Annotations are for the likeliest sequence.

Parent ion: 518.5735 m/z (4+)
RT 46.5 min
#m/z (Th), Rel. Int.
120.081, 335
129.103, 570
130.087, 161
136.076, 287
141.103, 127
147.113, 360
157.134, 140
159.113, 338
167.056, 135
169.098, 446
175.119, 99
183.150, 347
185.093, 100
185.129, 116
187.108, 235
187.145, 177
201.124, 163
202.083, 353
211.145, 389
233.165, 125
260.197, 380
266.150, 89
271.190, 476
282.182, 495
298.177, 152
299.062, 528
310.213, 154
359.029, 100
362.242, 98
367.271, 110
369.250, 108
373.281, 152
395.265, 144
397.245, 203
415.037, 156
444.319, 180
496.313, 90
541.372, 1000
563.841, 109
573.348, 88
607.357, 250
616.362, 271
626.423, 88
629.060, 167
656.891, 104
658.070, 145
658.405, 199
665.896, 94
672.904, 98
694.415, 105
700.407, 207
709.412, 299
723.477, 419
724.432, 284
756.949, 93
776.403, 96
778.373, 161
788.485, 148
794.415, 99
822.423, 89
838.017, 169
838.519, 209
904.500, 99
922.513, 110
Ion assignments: y1 (147.11); y2 (260.20); y3 (373.28); y3(2+) (187.15); y4 (444.32); y5 (541.37); y5(2+) (271.19); y14(2+) (724.43); y15(2+) (788.49); y16(2+) (838.02); y18(3+) (629.06); y19(3+) (658.07); b2 (187.11); b4 (397.25); b5 (496.31); b13(2+) (665.90); b14(2+) (709.41); y1-18 (129.10); y1-17 (130.09); y7-18 (723.48); y7-18(2+) (362.24); b2-18 (169.10); b3-18 (266.15); b13-18(2+) (656.89); b14-18(2+) (700.41); b15-18(2+) (756.95); a2 (159.11); a4 (369.25); int. AI-28 (157.13); int. PL-28 (183.15); int. SP (185.09); int. AI (185.13); int. SI (201.12); int. PL (211.15); int. IPA (282.18); int. SPL (298.18); int. PLV (310.21); int. IPAI (395.27); y19(3+)+i (658.41); y16(2+)+i (838.52)
Best candidate: VSPLVKPRPPSATSIPAILK
ID confidence: 99%
PTMs: none | Chemical formula: C96H167N25O25 | Mass error: +4.0 ppm | Bond coverage: 12 of 19 | Observed mass: 2070.265 Da | Residues whose order the peaks leave open: P3-L4, P7-T13

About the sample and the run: The sample comes from Actinia fragacea. The sample: extract: SDT buffer protein extract, trypsin digest. Protein cleavage by trypsin. Run on Q Exactive HF, fragmented with HCD.